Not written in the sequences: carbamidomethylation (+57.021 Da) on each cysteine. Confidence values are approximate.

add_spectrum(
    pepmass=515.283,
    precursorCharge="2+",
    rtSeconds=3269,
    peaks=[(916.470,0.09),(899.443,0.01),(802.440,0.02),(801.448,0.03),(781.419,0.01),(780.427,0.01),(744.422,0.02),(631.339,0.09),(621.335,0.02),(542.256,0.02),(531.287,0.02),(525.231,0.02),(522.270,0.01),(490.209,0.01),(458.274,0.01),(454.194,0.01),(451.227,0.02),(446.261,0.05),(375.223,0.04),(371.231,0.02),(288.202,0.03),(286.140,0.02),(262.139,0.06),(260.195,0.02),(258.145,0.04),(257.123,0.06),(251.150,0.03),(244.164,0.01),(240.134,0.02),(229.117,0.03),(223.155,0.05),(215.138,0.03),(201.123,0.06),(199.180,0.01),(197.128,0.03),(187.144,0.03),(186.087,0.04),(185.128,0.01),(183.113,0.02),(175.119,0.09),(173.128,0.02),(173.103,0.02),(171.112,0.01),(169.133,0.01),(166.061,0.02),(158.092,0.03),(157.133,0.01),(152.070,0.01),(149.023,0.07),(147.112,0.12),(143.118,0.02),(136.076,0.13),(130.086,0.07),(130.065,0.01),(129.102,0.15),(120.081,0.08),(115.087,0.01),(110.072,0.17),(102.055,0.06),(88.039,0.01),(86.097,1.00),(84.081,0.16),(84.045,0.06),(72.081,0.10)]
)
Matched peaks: y1 +R (175.119), y2 +L (288.202), y7 (744.422), y8 +G (801.448), y9 +D (916.470), b2 +ID (229.117), b3 +G (286.140), y1-NH3 (158.092), y9-NH3 (899.443), a2 (201.123), a3 (258.145), AV-CO internal (143.118), AV internal (171.112), GQ internal (186.087), Imm-V (72.081), Imm-Q-NH3 (84.045), Imm-L/I (86.097), Imm-D (88.039)
Match: IDGAVTGQLR
Match probability: 55%
Other possibilities: another sequence or form, 45%
Precursor neutral mass: 1028.551 Da

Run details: This one is from Schistosoma mansoni. The study maps the proteins of the esophagus and gut of adult Schistosoma mansoni to find vaccine candidates targeted by protective immunity. Dissected esophageal fragments and male heads were compared by shotgun proteomics with the posterior third of the male body, used as a reference proteome for relative quantification. Sample conditions: material: male head; time: adult, 45 days after mouse infection; sex: male. Proteins were digested with trypsin.